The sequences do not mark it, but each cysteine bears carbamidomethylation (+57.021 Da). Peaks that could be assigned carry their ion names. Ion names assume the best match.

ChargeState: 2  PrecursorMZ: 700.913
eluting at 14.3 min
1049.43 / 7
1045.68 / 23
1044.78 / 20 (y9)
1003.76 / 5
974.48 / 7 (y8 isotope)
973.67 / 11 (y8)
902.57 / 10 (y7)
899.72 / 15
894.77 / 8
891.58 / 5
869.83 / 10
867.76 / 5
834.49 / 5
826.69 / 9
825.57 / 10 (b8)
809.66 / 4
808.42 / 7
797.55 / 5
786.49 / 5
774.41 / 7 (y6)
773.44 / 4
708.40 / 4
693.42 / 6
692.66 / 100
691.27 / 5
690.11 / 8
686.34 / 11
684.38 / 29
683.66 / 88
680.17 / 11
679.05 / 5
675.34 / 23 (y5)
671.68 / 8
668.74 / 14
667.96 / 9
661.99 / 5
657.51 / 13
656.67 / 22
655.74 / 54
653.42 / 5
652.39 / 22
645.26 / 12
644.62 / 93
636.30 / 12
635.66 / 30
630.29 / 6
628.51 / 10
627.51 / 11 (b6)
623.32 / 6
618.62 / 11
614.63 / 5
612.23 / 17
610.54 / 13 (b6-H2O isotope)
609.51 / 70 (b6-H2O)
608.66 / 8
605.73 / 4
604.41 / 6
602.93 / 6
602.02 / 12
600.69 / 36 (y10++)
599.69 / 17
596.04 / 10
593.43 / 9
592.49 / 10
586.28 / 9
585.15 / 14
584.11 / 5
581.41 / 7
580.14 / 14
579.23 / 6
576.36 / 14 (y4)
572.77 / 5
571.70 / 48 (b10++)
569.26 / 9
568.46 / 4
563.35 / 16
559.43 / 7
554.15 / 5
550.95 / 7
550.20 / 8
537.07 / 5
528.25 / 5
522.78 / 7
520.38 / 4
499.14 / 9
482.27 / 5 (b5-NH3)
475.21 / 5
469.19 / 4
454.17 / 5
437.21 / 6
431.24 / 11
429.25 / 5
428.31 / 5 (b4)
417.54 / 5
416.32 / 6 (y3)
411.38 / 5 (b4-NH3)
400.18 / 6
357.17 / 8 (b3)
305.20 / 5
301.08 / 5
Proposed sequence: SLRAAKVVCRQL - confident
Modifications: only the fixed ones | Formula: C59H109N21O16S | Matched intensity: 23% | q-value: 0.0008 | Stretches of unproven order: S1-L2, Q11-L12

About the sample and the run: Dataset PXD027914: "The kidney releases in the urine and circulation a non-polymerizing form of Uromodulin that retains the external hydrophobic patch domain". Species sampled: Homo sapiens. Sample conditions: method: Orbitrap Fusion Lumos, chymotrypsin digest, CID. enzyme=chymotrypsin. Fragmentation technique: CID. Fragment m/z values are accurate only to about 0.5.